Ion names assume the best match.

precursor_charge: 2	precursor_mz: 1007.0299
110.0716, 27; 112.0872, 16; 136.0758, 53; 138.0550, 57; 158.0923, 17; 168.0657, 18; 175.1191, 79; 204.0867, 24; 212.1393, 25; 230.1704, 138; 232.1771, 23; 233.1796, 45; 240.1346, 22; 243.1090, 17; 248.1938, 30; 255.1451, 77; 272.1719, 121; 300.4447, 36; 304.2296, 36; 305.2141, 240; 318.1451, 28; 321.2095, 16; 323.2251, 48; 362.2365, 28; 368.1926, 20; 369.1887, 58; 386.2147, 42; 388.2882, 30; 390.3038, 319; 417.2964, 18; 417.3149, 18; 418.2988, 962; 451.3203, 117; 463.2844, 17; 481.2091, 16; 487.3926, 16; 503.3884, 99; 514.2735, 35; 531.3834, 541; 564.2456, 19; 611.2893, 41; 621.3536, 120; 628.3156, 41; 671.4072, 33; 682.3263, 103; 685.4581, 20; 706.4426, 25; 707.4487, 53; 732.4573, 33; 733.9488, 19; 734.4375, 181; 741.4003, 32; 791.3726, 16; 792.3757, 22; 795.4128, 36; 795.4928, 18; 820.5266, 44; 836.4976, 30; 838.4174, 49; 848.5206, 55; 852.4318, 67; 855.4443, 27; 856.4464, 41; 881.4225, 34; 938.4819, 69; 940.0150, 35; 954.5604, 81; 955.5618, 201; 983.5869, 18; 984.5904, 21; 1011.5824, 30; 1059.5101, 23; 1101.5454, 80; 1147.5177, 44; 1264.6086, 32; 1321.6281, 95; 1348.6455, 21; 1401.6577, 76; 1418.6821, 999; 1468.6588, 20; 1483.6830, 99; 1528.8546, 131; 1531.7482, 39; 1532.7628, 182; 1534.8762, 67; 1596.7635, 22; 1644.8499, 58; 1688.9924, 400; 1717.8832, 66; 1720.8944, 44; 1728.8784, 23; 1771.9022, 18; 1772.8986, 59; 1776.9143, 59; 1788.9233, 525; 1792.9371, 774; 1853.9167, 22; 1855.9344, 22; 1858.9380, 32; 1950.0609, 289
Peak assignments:
  175.1191 y1 +R
  272.1719 y2 +P
  386.2147 y3 +N
  514.2735 y4 +Q
  628.3156 y5 +N
  741.4003 y6 +L
  855.4443 y7 +N
  418.2988 b1 +(tmtpro)-L
  531.3834 b2 +L
  685.4581 b4 +PG
  848.5206 b5 +Y
  1011.5824 b6 +Y
  158.0923 y1-NH3
  255.1451 y2-NH3
  369.1887 y3-NH3
  611.2893 y5-NH3
  838.4174 y7-NH3
  938.4819 y8-CH4SO
  1101.5454 y9-CH4SO
  1264.6086 y10-CH4SO
  1321.6281 y11-CH4SO
  1418.6821 y12-CH4SO
  390.3038 a1
  503.3884 a2
  820.5266 a5
  983.5869 a6
  318.1451 internal PGY
  481.2091 internal PGYY
  112.0872 Imm-R-NH3
  136.0758 Imm-Y
  305.2141 intact tag
  984.5904 a6 13C
Likeliest peptide: (tmtpro)-LLPGYYM(ox)NLNQNPR, 99%
PTMs: a TMTpro tag on the N-terminus and oxidation on M7; Chemical formula: C84[13C]7H142N22[15N]2O25S; Calculated mass: 2012.0474 Da; Precursor error: -1.1 ppm; Intensity explained: 46%; Bonds covered: 12 of 13; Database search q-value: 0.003; Precursor neutral mass: 2012.045 Da; Stretches of unproven order: P3-G4

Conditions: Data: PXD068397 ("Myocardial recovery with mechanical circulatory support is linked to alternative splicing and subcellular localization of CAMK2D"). Species sampled: Homo sapiens. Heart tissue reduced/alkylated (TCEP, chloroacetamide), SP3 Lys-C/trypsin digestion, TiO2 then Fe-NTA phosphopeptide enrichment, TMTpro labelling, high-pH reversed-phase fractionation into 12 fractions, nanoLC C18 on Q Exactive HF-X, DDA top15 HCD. Cleaved with trypsin. The instrument in this experiment was Q Exactive HF-X. Note that fragments of known charge are reported as if singly charged.